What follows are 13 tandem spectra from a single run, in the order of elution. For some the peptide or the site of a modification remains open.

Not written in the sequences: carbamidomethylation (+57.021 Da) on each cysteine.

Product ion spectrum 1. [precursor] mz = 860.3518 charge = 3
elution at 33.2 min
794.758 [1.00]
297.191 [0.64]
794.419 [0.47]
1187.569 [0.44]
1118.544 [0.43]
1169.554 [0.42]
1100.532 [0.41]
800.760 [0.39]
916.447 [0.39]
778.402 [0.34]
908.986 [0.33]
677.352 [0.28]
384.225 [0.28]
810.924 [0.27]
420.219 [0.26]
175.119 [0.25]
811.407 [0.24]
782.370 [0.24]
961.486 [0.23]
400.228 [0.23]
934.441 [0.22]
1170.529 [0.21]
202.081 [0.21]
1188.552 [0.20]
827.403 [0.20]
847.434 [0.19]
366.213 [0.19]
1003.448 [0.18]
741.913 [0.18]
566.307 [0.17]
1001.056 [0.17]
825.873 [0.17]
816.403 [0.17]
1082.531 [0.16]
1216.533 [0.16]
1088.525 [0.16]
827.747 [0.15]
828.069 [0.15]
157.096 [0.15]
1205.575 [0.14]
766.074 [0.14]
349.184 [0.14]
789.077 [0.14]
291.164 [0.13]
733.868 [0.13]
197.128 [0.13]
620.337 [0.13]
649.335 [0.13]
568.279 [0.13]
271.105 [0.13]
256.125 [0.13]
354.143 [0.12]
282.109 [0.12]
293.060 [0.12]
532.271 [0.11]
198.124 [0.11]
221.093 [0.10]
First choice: SNS[Phospho]T[Phospho]ETLSPAKSPSSS[Phospho]TGSIASSR
Confidence: possible, 40%
Alternatives: SNS[Phospho]TETLS[Phospho]PAKSPS[Phospho]SSTGSIASSR (unlikely, 25%); SNST[Phospho]ETLS[Phospho]PAKSPS[Phospho]SSTGSIASSR (unlikely, 10%); SNS[Phospho]TET[Phospho]LSPAKSPS[Phospho]SSTGSIASSR (unlikely, 5%)
The doubt is over which residue is modified.
Neutral mass: 2578.034 Da
Interpreted peaks, assuming the first:
175.119,y1
202.081,b2
271.105,b3-H3PO4
297.191,PAK internal
349.184,y3
384.225,SPAK internal
420.219,y4
620.337,y6
677.352,y7
778.402,y8
847.434,y9-H3PO4
934.441,y10-H3PO4
1118.544,y12-H3PO4
1205.575,y13-H3PO4
1216.533,y12

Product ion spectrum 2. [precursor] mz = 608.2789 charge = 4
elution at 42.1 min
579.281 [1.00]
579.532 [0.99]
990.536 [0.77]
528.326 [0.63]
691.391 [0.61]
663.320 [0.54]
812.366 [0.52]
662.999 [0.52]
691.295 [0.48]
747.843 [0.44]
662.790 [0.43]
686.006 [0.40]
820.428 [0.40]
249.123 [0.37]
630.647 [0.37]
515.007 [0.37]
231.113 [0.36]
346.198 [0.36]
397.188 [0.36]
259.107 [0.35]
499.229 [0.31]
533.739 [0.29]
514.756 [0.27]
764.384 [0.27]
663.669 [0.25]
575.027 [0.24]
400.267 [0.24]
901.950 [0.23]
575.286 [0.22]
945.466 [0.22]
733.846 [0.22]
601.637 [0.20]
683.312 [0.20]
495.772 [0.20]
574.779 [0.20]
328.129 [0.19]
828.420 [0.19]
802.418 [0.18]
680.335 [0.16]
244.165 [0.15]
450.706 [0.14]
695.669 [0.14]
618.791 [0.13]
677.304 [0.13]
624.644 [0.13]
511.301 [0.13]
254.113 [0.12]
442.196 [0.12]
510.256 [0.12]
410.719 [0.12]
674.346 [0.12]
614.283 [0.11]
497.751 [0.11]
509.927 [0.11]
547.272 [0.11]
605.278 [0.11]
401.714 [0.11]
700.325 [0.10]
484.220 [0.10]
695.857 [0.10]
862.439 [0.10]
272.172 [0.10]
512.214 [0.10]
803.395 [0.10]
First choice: EFSPS[Phospho]FQHREN[Deamidated]GLEYQRPK
Confidence: probable, 90%
Alternatives: -
Calculated monoisotopic mass: 2429.0801 Da; Backbone bonds with an ion: 10 of 18; Neutral mass: 2429.086 Da
Interpreted peaks:
244.165,y2
249.123,a2
259.107,b2-H2O
346.198,y5++
400.267,y3
401.714,y6-H2O++
410.719,y6++
495.772,y8++
509.927,y12+++
511.301,y4-NH3
528.326,y4
601.637,y14+++
614.283,b10-H3PO4++
691.391,y5
695.857,y11++
764.384,y12++
802.418,y6-H2O
820.428,y6
828.420,y13++
901.950,y14++
990.536,y8

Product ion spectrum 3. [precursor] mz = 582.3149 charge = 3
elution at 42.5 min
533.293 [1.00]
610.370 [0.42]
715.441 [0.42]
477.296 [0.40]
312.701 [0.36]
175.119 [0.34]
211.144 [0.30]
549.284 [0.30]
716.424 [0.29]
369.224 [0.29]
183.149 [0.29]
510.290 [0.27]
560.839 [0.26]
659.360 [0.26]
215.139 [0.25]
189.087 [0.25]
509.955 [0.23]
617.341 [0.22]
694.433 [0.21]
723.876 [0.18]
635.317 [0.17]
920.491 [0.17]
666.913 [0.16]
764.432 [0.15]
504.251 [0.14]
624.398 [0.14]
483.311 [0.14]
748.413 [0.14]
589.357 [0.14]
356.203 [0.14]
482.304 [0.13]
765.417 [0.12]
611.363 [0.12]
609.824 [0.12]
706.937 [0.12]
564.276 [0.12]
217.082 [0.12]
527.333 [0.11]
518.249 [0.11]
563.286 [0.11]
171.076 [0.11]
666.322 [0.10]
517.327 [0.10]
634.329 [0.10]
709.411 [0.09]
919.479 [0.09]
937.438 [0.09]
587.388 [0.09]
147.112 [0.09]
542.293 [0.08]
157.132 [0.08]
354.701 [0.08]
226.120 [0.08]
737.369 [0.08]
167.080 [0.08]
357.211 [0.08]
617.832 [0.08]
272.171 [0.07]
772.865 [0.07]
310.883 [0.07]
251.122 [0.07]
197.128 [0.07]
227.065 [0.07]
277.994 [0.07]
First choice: SEPLVSGIRT[Phospho]PPVRR with an M+1 precursor
Confidence: probable, 95%
Alternatives: -
Calculated monoisotopic mass: 1742.9193 Da; Backbone bonds with an ion: 6 of 14; Neutral mass: 1743.923 Da (M+1 peak)
Interpreted peaks:
175.119,y1
189.087,a2
217.082,b2
312.701,y5++
357.211,LVSG internal
509.955,y13+++
510.290,y13+++ iso1
517.327,y9-H3PO4++
527.333,y4
560.839,y10-H3PO4++
609.824,y10++
610.370,y11-H3PO4++
624.398,y5
659.360,y11++
666.913,y12-H3PO4++
715.441,y13-H3PO4++
764.432,y13++
765.417,b8-H2O

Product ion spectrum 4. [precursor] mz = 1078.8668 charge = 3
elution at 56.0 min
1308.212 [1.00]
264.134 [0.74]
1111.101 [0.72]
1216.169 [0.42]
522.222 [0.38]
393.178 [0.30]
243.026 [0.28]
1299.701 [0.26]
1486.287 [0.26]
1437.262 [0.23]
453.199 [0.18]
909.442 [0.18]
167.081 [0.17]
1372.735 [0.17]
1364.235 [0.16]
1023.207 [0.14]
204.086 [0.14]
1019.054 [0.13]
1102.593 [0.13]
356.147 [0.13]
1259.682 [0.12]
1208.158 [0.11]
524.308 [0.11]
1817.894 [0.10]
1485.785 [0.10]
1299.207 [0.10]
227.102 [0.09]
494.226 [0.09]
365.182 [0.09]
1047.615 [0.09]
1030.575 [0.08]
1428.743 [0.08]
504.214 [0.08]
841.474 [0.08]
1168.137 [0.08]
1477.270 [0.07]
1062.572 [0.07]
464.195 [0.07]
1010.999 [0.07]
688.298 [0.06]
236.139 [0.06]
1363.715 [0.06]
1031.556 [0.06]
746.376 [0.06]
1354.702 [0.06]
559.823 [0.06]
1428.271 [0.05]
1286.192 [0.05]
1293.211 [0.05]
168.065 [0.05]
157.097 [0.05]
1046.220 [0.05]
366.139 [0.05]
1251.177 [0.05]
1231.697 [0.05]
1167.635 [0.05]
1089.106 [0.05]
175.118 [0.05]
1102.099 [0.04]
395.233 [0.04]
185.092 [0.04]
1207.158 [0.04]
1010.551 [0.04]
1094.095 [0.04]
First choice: S[Phospho]PPEEPSPLPSPTASPNHTLAPASPAPVRPR
Confidence: probable, 90%
Alternatives: -
Calculated monoisotopic mass: 3233.5870 Da; Backbone bonds with an ion: 14 of 30; Neutral mass: 3233.579 Da; Cleavage: one end was not made by the enzyme
Interpreted peaks:
157.097,PS-CO internal
167.081,b2-H3PO4
175.118,y1
185.092,PS internal
227.102,PE internal
264.134,b3-H3PO4
356.147,PEE internal
393.178,b4-H3PO4
395.233,PSPL internal
453.199,PPEE internal
522.222,b5-H3PO4
524.308,y10++
559.823,y11++
1010.551,y20-NH3++
1019.054,y20++
1023.207,y30+++
1030.575,y10-NH3
1046.220,precursor-H3PO4+++
1047.615,y10
1062.572,y21++
1102.099,y22-H2O++
1102.593,y22-NH3++
1111.101,y22++
1167.635,y23++
1168.137,y23++ iso1
1207.158,y24-H2O++
1216.169,y24++
1251.177,y25-NH3++
1259.682,y25++
1299.207,y26-H2O++
1299.701,y26-NH3++
1308.212,y26++
1363.715,y27-H2O++
1364.235,y27-NH3++
1372.735,y27++
1428.743,y28-NH3++
1437.262,y28++
1477.270,y29-NH3++
1485.785,y29++
1486.287,y29++ iso1

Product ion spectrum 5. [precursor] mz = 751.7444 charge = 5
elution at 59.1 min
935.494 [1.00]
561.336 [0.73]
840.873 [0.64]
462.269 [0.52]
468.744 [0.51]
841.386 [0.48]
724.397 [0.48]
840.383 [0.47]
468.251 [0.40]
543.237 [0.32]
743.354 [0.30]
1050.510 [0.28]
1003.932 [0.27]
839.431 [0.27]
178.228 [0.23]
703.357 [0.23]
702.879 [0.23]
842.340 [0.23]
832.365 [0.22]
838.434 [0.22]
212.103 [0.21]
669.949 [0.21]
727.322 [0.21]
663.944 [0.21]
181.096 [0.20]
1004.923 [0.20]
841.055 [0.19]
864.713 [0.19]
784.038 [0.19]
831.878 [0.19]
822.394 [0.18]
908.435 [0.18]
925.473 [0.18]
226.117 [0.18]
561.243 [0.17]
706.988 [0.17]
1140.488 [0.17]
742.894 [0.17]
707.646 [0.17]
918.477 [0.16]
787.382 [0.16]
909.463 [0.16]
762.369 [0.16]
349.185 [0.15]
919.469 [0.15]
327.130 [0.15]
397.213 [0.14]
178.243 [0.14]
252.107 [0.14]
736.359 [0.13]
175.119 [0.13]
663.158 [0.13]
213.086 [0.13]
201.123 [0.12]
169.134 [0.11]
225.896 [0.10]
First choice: HGGYQPSDEHKTDLN[Deamidated]PDNLQGGDDLDPNYVLSSR
Confidence: possible, 40%
Alternatives: HGGYQPSDEHKTDLNPDN[Deamidated]LQGGDDLDPNYVLSSR (unlikely, 35%); HGGYQPSDEHKTDLNPDNLQGGDDLDPNYVLSSR with an M+1 precursor (unlikely, 5%)
Neutral mass: 3753.686 Da
Interpreted peaks, assuming the first:
175.119,y1
201.123,LS internal
212.103,PN internal
213.086,N[Deamidated]P internal
226.117,QP internal
252.107,b3
327.130,PDN internal
349.185,y3
462.269,y4
468.251,y8++
543.237,b5
561.336,y5
724.397,y6
727.322,b7
832.365,b15-NH3++
838.434,y7
840.873,b15++
842.340,b8
864.713,b24+++
918.477,y8-NH3
935.494,y8
1003.932,b18++
1050.510,y9

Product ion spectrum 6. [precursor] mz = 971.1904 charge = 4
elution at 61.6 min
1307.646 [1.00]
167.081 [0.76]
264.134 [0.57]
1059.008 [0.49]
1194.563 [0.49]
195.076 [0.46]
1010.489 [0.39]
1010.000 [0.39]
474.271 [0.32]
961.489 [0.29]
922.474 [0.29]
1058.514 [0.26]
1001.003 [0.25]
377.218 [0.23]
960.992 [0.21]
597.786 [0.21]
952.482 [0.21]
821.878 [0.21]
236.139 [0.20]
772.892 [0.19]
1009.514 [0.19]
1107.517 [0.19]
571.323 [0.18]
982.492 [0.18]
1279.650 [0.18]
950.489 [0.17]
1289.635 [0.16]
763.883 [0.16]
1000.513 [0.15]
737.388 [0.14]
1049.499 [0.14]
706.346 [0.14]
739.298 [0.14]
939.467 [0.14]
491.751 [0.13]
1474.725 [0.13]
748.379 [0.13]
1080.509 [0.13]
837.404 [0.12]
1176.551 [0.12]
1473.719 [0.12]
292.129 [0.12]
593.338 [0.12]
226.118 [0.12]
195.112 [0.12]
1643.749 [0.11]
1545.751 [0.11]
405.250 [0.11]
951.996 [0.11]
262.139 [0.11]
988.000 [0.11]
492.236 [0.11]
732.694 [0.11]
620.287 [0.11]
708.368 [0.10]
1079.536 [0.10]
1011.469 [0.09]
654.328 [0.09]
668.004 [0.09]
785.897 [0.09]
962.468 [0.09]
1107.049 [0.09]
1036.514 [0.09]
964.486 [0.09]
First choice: VKEVHDELEDLPS[Phospho]PPPPLS[Phospho]PPPTTS[Phospho]PHKQTEDK
Confidence: likely, 75%
Alternatives: VKEVHDELEDLPS[Phospho]PPPPLS[Phospho]PPPT[Phospho]TSPHKQTEDK (unlikely, 10%); VKEVHDELEDLPS[Phospho]PPPPLS[Phospho]PPPTT[Phospho]SPHKQTEDK (unlikely, 10%)
The doubt is over which residue is modified.
Neutral mass: 3880.732 Da
Interpreted peaks, assuming the first:
195.112,PP internal
262.139,y2
405.250,PPPL internal
491.751,y8++
492.236,y4
593.338,b5
597.786,b10++
620.287,y5
654.328,b11++
708.368,b6
748.379,y6
772.892,y14-H3PO4++
785.897,b14-H3PO4++
821.878,y14++
837.404,b7
950.489,b8
964.486,y8-H2O
982.492,y8
988.000,b18-H3PO4++
1058.514,y19-H3PO4++
1059.008,y19-H3PO4++ iso1
1079.536,b9
1176.551,b10-H2O
1194.563,b10
1279.650,a11
1289.635,b11-H2O
1307.646,b11
1473.719,b13-H3PO4
1474.725,b13-H3PO4 iso1

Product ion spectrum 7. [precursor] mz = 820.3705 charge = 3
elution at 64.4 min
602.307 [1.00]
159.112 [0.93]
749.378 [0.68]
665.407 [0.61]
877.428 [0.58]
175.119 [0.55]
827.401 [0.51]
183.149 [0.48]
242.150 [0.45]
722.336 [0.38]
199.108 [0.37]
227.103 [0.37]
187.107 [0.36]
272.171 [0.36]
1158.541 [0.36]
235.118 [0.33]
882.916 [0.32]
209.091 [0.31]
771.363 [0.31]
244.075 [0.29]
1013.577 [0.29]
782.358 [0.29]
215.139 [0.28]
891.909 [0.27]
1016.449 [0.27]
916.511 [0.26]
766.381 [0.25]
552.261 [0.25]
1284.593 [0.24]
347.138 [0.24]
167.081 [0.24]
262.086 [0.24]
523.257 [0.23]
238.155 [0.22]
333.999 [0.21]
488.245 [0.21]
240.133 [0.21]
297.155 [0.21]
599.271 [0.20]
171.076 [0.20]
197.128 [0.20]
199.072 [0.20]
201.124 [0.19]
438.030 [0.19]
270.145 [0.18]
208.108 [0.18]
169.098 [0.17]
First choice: SVCTLQIT[Phospho]DTTGSHQFPAMQR with an M+1 precursor
Confidence: unlikely, 30%
Alternatives: SVCTLQITDT[Phospho]TGSHQFPAMQR with an M+1 precursor (unlikely, 20%); SVCTLQITDTT[Phospho]GSHQFPAMQR with an M+1 precursor (unlikely, 20%); SVCT[Phospho]LQITDTTGSHQFPAMQR with an M+1 precursor (unlikely, 15%)
The doubt is over which residue is modified.
Neutral mass: 2458.090 Da (M+1 peak)
Interpreted peaks, assuming the first:
159.112,a2
169.098,b2-H2O
175.119,y1
187.107,b2
347.138,b3
602.307,y5
749.378,y6
877.428,y7
1158.541,y10

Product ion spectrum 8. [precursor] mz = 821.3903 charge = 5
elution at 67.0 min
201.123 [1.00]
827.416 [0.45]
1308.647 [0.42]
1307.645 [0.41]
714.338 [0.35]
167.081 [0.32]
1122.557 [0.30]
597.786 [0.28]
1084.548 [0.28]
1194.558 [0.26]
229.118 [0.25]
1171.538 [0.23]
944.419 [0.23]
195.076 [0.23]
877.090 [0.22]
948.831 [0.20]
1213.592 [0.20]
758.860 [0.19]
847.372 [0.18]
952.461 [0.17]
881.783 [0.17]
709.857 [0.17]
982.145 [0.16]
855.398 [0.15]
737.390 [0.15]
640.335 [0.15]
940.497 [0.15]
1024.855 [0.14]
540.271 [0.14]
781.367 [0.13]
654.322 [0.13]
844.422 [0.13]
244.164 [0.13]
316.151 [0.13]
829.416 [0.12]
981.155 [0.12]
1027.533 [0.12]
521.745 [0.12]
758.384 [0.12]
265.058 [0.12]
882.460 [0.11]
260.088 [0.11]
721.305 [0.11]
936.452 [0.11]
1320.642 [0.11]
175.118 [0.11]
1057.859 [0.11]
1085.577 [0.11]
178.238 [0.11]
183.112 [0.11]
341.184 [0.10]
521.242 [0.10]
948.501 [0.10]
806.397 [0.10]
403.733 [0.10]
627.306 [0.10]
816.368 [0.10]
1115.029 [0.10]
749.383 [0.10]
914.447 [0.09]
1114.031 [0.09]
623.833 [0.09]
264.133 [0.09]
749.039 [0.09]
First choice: DLSGDSGTAEDLSLLSAKPQDVGTLDGDQRHEAKSPS[Phospho]PK with an M+1 precursor
Confidence: possible, 40%
Alternatives: DLSGDSGTAEDLSLLSAKPQDVGTLDGDQRHEAKS[Phospho]PSPK with an M+1 precursor (unlikely, 20%)
The doubt is over which residue is modified.
Neutral mass: 4101.915 Da (M+1 peak)
Interpreted peaks, assuming the first:
201.123,a2
229.118,b2
244.164,y2
260.088,SGD internal
316.151,b3
521.745,y9-H2O++
623.833,y11-H3PO4++
709.857,y13-H3PO4++
758.860,y13++
781.367,y21+++
816.368,y14++
914.447,y25+++
981.155,y27+++
1114.031,y20-H2O++
1122.557,y21-H3PO4++
1171.538,y21++

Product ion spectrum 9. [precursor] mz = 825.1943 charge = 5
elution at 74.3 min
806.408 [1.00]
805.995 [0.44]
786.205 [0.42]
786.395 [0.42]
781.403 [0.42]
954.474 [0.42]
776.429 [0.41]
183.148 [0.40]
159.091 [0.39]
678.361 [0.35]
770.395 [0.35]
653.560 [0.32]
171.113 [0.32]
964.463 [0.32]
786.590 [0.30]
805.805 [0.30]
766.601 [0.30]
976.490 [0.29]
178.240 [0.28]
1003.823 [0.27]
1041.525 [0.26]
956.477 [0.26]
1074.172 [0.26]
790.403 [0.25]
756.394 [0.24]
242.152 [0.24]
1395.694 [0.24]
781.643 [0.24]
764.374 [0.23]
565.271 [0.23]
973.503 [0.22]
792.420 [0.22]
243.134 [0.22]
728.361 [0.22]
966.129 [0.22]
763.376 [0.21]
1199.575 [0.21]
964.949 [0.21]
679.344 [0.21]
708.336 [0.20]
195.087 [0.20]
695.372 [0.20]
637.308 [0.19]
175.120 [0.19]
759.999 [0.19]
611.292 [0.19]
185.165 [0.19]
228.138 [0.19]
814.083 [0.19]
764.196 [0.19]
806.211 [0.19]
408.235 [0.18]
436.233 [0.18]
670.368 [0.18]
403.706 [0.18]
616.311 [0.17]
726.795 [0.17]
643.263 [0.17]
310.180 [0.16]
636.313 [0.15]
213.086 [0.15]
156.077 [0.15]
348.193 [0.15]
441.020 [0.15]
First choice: unidentified
Neutral mass: 4120.935 Da

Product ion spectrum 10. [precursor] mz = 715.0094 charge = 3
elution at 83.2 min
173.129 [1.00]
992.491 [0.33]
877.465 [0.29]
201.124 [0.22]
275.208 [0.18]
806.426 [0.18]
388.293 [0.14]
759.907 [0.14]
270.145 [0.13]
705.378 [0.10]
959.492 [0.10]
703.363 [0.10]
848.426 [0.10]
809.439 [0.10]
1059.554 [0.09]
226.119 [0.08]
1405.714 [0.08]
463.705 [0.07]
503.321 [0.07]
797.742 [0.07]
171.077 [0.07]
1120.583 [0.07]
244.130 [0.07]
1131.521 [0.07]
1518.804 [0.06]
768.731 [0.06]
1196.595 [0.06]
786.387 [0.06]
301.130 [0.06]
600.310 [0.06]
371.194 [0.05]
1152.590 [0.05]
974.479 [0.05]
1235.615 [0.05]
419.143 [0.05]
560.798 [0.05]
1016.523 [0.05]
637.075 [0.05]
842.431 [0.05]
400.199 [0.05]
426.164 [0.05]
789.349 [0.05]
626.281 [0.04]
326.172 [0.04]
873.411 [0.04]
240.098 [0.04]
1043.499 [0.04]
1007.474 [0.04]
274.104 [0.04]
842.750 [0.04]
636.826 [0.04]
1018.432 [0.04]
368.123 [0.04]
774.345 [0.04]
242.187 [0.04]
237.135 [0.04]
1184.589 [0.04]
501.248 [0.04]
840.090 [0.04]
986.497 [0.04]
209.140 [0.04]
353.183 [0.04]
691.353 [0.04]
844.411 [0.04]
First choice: [Formyl]-TQLSQAINDSEMRAIYM[Oxidation]K
Confidence: unlikely, 20%
Alternatives: [Formyl]-TQLSQAINDSEM[Oxidation]RAIYMK (unlikely, 10%)
The doubt is over which residue is modified.
Neutral mass: 2142.006 Da
Interpreted peaks, assuming the first:
240.098,b2-H2O
353.183,b3-H2O
371.194,b3
1007.474,y17++

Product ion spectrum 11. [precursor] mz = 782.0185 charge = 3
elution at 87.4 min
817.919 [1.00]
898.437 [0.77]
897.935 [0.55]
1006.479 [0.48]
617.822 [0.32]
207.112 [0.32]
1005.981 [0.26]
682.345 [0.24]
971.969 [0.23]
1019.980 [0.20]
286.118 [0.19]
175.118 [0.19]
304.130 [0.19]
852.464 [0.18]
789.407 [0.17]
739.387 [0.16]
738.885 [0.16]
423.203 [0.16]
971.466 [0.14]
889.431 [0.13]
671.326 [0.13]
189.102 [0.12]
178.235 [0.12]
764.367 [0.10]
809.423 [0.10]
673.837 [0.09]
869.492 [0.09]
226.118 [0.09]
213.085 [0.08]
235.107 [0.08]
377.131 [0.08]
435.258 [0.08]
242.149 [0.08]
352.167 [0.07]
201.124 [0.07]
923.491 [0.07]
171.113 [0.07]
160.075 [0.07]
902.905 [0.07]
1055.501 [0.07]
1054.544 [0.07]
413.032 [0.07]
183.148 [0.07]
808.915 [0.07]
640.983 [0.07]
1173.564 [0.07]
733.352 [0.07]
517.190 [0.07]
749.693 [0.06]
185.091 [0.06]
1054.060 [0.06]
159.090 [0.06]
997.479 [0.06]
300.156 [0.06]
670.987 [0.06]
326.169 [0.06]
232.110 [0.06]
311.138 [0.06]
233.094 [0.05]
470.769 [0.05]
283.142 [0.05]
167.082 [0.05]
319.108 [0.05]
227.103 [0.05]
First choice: AYS[Phospho]FCGTIEYMAPEVVNRR with an M+1 precursor
Confidence: confident, 99%
Alternatives: -
Calculated monoisotopic mass: 2342.0225 Da; Backbone bonds with an ion: 11 of 18; Neutral mass: 2343.034 Da (M+1 peak)
Interpreted peaks:
175.118,y1
207.112,a2
227.103,PE internal
235.107,b2
304.130,b3-H3PO4
319.108,CGT internal
326.169,PEV internal
470.769,y8++
617.822,y10++
682.345,y11++
738.885,y12++
739.387,y12++ iso1
789.407,y13++
808.915,y14-H2O++
809.423,y14-H2O++ iso1
817.919,y14++
852.464,y7-NH3
869.492,y7
889.431,y15-NH3++
897.935,y15++
898.437,y15++ iso1
971.466,y16++
971.969,y16++ iso1
1005.981,y17-H3PO4++
1006.479,y17-H3PO4++ iso1
1054.544,y9-NH3

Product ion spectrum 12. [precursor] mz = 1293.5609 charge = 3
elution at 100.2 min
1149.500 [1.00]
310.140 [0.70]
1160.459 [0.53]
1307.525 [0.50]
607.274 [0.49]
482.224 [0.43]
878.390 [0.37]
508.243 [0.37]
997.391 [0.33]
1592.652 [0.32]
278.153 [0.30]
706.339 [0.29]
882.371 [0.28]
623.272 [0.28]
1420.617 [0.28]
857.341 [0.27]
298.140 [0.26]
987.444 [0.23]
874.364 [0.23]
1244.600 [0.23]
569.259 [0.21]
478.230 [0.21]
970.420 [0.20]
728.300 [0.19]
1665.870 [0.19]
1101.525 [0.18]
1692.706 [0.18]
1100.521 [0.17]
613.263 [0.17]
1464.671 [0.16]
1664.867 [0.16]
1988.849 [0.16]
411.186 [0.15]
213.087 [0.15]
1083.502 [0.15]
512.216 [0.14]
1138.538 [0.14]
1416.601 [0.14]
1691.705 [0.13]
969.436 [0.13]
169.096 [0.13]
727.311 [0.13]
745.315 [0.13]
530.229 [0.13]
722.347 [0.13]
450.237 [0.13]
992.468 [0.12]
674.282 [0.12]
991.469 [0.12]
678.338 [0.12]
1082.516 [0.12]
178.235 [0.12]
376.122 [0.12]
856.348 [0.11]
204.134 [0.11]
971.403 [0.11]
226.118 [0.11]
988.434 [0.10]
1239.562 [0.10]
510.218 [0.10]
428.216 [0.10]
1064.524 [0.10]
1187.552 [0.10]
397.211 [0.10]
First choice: QGLEAMDEILSS[Phospho]PEPPDPAEVGDLFYDCVDTEMK with an M+1 precursor
Confidence: probable, 95%
Alternatives: -
Calculated monoisotopic mass: 3876.6345 Da; Backbone bonds with an ion: 19 of 33; Neutral mass: 3877.661 Da (M+1 peak)
Interpreted peaks:
169.096,PA internal
213.087,PD internal
278.153,y2
298.140,PAE internal
310.140,PPD internal
411.186,b4-NH3
428.216,b4
478.230,PPDPA internal
482.224,b5-NH3
508.243,y4
510.218,PDPAE internal
569.259,PAEVGD internal
607.274,PPDPAE internal
613.263,b6-NH3
623.272,y5
722.347,y6
727.311,b7-H2O
728.300,b7-NH3
745.315,b7
856.348,b8-H2O
857.341,b8-NH3
874.364,b8
882.371,y7
969.436,b9-H2O
970.420,b9-NH3
987.444,b9
997.391,y8
1082.516,b10-H2O
1083.502,b10-NH3
1100.521,b10
1101.525,b10 iso1
1149.500,y20++
1160.459,y9
1187.552,b11
1307.525,y10
1420.617,y11
1592.652,y13
1691.705,y14
1692.706,y14 iso1
1988.849,y17

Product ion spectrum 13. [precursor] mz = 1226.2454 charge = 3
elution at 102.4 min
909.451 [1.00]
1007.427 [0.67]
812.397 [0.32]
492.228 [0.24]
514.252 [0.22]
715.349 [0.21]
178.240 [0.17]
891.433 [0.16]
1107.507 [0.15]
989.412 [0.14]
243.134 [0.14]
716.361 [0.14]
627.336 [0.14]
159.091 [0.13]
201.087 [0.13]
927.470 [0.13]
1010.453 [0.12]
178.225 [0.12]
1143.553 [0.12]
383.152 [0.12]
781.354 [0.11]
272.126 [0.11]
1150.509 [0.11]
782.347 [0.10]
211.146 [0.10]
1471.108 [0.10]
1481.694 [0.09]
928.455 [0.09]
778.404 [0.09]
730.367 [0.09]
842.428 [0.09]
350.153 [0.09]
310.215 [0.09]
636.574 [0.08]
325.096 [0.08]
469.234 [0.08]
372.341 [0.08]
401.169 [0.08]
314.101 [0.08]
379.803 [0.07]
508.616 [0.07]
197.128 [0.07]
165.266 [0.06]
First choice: EAEALLQSMGLTTDSPIVFSEYWVPPPMS[Phospho]PSSK with an M+2 precursor
Confidence: unlikely, 35%
Alternatives: EAEALLQSMGLTTDSPIVFSEYWVPPPMSPS[Phospho]SK with an M+2 precursor (unlikely, 10%); EAEALLQSMGLTTDSPIVFSEYWVPPPMSPSS[Phospho]K with an M+2 precursor (unlikely, 10%)
The doubt is over which residue is modified.
Neutral mass: 3675.714 Da (M+2 peak)
Interpreted peaks, assuming the first:
159.091,W immonium
197.128,VP internal
201.087,b2
211.146,PI internal
272.126,AEA internal
310.215,PIV internal
350.153,YW internal
383.152,b4-H2O
401.169,b4
514.252,b5
627.336,b6
715.349,y7-H3PO4
812.397,y8-H3PO4
842.428,b8
909.451,y9-H3PO4
989.412,y9-H2O
1007.427,y9

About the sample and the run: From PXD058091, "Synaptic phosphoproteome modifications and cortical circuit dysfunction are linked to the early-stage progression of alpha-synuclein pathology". This one is from Mus musculus. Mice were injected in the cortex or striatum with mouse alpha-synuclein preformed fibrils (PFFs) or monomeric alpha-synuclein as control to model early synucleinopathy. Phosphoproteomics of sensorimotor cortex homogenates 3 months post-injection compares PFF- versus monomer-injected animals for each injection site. Sample details: strain: C57; material: sensorimotor cortex homogenate; treatment: alpha-synuclein preformed fibrils; time: 3 months post-injection; extract: phosphopeptide enrichment (PolyMAC). The proteins underwent trypsin digestion. These are HCD spectra acquired on Orbitrap Fusion Lumos.